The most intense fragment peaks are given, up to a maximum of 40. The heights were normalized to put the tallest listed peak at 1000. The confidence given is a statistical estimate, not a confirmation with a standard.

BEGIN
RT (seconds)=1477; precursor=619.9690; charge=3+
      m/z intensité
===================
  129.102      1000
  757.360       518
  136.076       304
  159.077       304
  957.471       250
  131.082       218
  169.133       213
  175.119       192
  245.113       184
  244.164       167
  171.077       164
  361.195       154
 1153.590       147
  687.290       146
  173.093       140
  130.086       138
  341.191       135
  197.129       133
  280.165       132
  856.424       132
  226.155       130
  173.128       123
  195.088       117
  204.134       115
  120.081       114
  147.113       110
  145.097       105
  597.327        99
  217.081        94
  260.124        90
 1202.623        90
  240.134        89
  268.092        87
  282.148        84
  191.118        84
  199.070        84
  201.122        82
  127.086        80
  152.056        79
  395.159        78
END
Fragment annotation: 147.113 is y1, 204.134 is y2, 341.191 is y3, 757.360 is y8, 856.424 is y9, 957.471 is y10, 1153.590 is y12, 159.077 is b2, 260.124 is b3, 129.102 is y1-H2O, 130.086 is y1-NH3, 687.290 is b8-H2O, 131.082 is a2, 240.134 is internal AAP
ID: SATDSTAAPVTVGGSSQHGK - 90%
Chemical formula: C75H124N24O31
Precursor mass error: -0.7 ppm
Cleavages seen: 9 of 19
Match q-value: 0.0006
Measured neutral mass: 1856.885 Da
Order not fixed by the main ion series: S1-A2, D4-A8, P9-V10, G13-Q17

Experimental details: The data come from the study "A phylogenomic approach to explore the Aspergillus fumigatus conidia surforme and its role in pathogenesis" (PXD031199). Sample conditions: material: conidial surface peptides (trypsin shaving); medium: potato dextrose agar. Peptides were produced with trypsin as the protease. Tandem mass spectra were obtained on Q Exactive HF.